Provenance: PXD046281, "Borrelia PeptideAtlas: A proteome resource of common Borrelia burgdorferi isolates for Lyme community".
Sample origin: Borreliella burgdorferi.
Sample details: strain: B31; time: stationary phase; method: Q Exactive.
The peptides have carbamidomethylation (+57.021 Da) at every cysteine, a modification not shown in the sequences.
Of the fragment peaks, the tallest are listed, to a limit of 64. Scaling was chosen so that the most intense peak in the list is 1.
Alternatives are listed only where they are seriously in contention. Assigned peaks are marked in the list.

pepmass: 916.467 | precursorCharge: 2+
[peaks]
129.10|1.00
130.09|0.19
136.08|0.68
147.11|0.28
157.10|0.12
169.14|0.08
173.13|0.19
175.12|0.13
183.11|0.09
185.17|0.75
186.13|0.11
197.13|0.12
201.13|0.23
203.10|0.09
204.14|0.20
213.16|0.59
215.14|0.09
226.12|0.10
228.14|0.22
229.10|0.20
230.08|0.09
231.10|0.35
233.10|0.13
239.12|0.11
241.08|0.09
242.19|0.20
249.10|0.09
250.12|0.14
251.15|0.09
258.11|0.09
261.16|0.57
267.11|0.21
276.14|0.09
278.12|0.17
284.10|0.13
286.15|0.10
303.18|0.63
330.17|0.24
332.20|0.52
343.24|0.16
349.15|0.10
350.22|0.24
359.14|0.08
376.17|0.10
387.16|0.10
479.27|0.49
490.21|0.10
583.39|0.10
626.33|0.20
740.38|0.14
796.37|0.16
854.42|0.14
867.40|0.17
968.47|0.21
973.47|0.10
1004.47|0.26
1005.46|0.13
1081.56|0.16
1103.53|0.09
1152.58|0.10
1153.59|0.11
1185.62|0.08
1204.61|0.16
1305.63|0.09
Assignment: not identified
Measured neutral mass: 1830.919 Da